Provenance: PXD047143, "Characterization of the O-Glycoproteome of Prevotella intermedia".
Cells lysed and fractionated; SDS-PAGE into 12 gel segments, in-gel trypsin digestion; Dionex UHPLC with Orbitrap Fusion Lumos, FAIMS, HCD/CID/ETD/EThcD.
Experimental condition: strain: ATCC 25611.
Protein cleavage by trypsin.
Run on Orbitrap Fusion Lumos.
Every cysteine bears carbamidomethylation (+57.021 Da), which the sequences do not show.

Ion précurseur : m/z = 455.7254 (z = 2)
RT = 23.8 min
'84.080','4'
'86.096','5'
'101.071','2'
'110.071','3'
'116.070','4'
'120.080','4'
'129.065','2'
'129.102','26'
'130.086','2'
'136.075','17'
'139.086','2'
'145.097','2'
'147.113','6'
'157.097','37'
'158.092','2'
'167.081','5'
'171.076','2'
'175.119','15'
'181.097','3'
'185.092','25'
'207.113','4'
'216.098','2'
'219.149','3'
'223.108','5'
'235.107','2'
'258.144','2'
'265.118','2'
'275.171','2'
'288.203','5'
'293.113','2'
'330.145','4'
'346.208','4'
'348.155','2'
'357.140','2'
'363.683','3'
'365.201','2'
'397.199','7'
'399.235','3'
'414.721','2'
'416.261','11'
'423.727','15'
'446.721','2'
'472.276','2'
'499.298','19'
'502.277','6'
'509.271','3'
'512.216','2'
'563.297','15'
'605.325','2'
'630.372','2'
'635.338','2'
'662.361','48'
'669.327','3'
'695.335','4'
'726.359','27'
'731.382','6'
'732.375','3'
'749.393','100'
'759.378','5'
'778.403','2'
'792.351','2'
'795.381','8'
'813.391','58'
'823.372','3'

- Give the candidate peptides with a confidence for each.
  PSYM(+15.99)QLR
Confidence in the match: 0.99
Could also be: none in contention

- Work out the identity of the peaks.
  {"86.096": "L/I immonium", "101.071": "Q immonium", "136.075": "Y immonium", "157.097": "a2", "158.092": "y1-NH3", "167.081": "b2-H2O", "175.119": "y1", "185.092": "b2", "288.203": "y2", "330.145": "b3-H2O", "348.155": "b3", "363.683": "y5²⁺", "399.235": "y3-NH3", "416.261": "y3", "423.727": "precursor-CH4SO²⁺", "446.721": "precursor-H2O²⁺", "499.298": "y4-CH4SO", "563.297": "y4", "662.361": "y5-CH4SO", "726.359": "y5", "749.393": "y6-CH4SO", "795.381": "y6-H2O", "813.391": "y6"}